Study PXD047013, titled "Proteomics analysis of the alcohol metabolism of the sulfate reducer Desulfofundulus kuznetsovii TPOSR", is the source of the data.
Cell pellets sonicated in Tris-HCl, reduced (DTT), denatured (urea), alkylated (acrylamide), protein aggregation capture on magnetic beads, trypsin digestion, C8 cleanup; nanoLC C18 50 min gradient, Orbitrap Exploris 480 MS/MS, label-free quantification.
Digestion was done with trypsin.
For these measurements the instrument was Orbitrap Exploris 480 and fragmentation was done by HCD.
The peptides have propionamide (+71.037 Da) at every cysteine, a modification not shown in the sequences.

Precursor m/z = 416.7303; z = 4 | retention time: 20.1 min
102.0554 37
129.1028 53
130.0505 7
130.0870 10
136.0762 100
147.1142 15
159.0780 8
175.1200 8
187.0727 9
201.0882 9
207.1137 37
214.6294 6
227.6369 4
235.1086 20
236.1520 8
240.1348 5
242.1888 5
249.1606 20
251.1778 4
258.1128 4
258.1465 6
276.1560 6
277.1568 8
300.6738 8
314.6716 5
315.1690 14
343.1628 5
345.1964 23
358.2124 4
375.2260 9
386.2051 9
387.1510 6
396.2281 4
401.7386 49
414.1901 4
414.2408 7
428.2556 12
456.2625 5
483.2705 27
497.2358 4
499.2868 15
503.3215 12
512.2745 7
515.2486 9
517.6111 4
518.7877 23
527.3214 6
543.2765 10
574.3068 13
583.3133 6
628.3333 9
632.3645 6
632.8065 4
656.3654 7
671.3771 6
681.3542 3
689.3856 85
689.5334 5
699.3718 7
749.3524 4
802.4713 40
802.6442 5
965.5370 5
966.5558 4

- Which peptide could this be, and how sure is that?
  LKADAEAYLGEKVEK, probability 99%

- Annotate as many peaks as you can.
  102.0554 (immonium E), 129.1028 (y1-H2O), 130.0870 (y1-NH3), 136.0762 (immonium Y), 147.1142 (y1), 159.0780 (internal-AD-CO), 187.0727 (internal-AD), 201.0882 (internal-AE), 207.1137 (internal-AY-CO), 214.6294 (b4++), 235.1086 (internal-AY), 242.1888 (b2), 249.1606 (internal-YL-CO), 258.1465 (y2-H2O), 276.1560 (y2), 277.1568 (internal-YL), 314.6716 (b6++), 315.1690 (internal-KAD), 345.1964 (y6++), 375.2260 (y3), 386.2051 (internal-KADA), 387.1510 (internal-ADAE), 401.7386 (y7++), 428.2556 (b4), 483.2705 (y8++), 499.2868 (b5), 503.3215 (y4), 517.6111 (y14+++), 518.7877 (y9++), 574.3068 (y10-H2O++), 583.3133 (y10++), 628.3333 (b6), 632.3645 (y5), 671.3771 (y6-H2O), 681.3542 (b7-H2O), 689.3856 (y6), 699.3718 (b7), 802.4713 (y7), 965.5370 (y8)

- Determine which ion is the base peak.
  m/z 136.0762 is due to immonium Y, that is, the immonium ion of tyrosine.

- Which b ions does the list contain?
  b2, b4, b5, b6 and b7.